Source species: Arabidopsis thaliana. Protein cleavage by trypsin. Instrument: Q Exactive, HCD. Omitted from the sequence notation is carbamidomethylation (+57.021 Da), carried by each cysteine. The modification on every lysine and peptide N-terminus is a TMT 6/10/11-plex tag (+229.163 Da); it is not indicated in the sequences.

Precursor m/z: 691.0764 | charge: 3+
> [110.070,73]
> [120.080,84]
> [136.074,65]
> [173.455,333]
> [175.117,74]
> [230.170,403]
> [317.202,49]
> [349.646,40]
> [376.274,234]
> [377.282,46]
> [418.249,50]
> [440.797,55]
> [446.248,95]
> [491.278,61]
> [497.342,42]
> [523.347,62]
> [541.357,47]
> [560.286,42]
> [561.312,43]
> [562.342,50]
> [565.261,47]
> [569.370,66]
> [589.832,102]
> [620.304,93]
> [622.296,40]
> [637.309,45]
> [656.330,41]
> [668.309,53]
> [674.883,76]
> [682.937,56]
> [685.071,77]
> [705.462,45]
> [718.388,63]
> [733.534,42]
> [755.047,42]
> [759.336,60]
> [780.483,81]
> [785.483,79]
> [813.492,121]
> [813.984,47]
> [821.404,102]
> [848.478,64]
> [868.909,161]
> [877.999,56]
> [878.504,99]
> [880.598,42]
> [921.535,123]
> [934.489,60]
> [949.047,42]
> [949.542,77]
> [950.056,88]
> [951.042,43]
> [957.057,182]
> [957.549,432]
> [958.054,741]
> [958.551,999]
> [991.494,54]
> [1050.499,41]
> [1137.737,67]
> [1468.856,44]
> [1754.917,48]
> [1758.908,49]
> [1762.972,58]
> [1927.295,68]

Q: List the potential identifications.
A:
1. SEGGFGGLGSLFKK [0.99]

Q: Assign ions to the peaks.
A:
120.080  imm. F
230.170  cleaved tag
317.202  b1
376.274  y1
418.249  a2
440.797  y3(2+)
446.248  b2
497.342  y4(2+)
560.286  b4
569.370  y6(2+)
682.937  y9(2+)
685.071  p-18(3+)
733.534  y2
813.492  y12(2+)
821.404  b7
848.478  b13(2+)
877.999  y13(2+)
878.504  y13(2+) iso1
880.598  y3
934.489  b8
991.494  b9
1137.737  y6

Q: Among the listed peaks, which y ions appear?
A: y1, y2, y3, y4, y6, y9, y12 and y13.